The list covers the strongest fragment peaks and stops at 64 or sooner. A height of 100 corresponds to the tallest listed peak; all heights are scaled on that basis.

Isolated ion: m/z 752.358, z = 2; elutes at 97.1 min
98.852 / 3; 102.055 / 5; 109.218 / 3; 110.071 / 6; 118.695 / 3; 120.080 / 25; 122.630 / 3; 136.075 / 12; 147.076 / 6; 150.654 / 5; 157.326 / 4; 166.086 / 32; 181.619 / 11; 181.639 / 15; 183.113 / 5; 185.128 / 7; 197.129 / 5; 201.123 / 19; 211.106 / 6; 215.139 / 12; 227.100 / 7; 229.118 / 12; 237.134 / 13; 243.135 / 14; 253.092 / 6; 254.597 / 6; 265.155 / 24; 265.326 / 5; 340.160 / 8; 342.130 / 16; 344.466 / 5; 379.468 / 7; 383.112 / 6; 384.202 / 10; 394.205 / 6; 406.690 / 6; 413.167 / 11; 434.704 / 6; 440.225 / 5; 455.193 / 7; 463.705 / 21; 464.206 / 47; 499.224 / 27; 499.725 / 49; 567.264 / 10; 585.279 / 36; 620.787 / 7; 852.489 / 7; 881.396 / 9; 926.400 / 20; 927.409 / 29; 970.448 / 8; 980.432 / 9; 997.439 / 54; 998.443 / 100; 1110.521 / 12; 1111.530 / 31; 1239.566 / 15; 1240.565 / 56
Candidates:
  VHFSNPEDAIEVF, probability 99%
Mods: none | Bond coverage: 8 of 12 | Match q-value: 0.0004
Identified fragments: 997.439 is b9; 585.279 is b5; 166.086 is y1; 499.224 is b9++; 120.080 is F immonium; 265.155 is y2; 463.705 is b8++; 926.400 is b8; 342.130 is internal PED; 1239.566 is b11; 237.134 is b2; 1110.521 is b10; 413.167 is internal PEDA; 567.264 is b5-H2O; 384.202 is b3; 455.193 is b8-NH3++; 110.071 is H immonium; 102.055 is E immonium

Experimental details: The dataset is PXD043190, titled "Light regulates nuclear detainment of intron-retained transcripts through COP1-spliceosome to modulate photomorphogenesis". Taxonomy: Arabidopsis thaliana. The sample: genotype: DCS2 overexpression (YFP tag); treatment: immunoprecipitation bait DCS2 (YFP tag). The peptides result from digestion with trypsin. Tandem mass spectra were obtained on Orbitrap Fusion by means of HCD fragmentation.